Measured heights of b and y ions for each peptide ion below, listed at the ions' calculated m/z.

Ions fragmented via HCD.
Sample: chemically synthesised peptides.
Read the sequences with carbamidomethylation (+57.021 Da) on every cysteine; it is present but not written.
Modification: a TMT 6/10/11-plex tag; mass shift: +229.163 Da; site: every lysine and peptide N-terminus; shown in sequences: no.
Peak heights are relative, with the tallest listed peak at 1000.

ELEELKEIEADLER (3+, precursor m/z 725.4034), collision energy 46
175.119=1000 "y_1"
304.162=80 "y_2"
359.213=530 "b_1"
417.246=770 "y_3"
472.297=180 "b_2"
532.273=50 "y_4"
600.866=120 "b_6++"
601.339=240 "b_3"
603.310=150 "y_5"
665.387=180 "b_7++"
721.929=30 "b_8++"
722.914=20 "y_10++"
730.382=260 "b_4"
732.352=50 "y_6"
786.450=50 "b_9++"
787.435=20 "y_11++"
821.969=10 "b_10++"
843.466=110 "b_5"
845.436=80 "y_7"
879.482=70 "b_11++"
974.479=50 "y_8"
1000.546=10 "b_13++"

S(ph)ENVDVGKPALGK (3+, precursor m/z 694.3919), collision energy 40
357.739=10 "y_5++"
376.276=310 "y_1"
397.169=130 "b_1"
433.297=520 "y_2"
526.211=10 "b_2"
536.368=80 "y_6++"
546.381=280 "y_3"
564.879=180 "y_7++"
614.413=360 "y_8++"
617.418=140 "y_4"
640.254=50 "b_3"
671.927=80 "y_9++"
684.352=50 "b_8++"
714.471=1000 "y_5"
721.461=30 "y_10++"
778.482=50 "y_11++"
843.004=20 "y_12++"
854.349=50 "b_5"
1071.729=40 "y_6"
1128.750=40 "y_7"

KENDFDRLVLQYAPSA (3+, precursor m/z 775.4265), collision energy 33
177.087=100 "y_2"
274.140=1000 "y_3"
345.177=90 "y_4"
358.739=20 "b_2++"
415.760=10 "b_3++"
473.274=110 "b_4++"
587.428=20 "b_1"
604.322=50 "b_6++"
682.372=30 "b_7++"
738.914=30 "b_8++"
788.448=90 "b_9++"
844.990=120 "b_10++"
909.020=580 "b_11++"
945.541=50 "b_4"
990.551=560 "b_12++"
1026.070=720 "b_13++"
1117.636=10 "y_10"
1207.636=40 "b_6"
1379.732=10 "y_12"